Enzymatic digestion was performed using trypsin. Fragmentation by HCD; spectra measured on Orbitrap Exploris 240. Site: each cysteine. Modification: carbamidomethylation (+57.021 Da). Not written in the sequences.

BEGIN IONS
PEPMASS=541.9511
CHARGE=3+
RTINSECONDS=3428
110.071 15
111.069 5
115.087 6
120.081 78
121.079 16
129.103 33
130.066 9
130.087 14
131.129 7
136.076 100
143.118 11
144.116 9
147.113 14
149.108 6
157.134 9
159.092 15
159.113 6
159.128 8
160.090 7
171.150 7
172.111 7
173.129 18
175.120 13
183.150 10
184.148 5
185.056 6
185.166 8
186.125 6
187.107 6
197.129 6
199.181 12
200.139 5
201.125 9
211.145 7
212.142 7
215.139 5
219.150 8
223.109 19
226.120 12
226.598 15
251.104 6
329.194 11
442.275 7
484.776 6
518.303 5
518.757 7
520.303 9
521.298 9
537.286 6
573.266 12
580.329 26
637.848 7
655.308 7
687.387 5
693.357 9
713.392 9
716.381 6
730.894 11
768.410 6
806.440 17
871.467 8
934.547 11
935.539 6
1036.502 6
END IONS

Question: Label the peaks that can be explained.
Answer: Imm-F (120.081) | Imm-Y (136.076) | y1 (175.120) | a2 (223.109) | b2 (251.104) | y9++ (580.329) | y10++ (637.848) | y11++ (687.387) | y5 (693.357) | y12++ (730.894) | y6 (806.440) | y7 (934.547)

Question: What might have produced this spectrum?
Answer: YSVDPQKLEEFLR
Assignment confidence: 99%

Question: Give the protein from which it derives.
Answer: (thale cress) hypothetical protein (AT9943_LOCUS15764, A0A7G2EXT7), residues 96 to 108 (shared; other genes: 2).

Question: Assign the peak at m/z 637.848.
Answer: m/z 637.848 represents y10++, namely the last 10 residues (DPQKLEEFLR), charge 2+.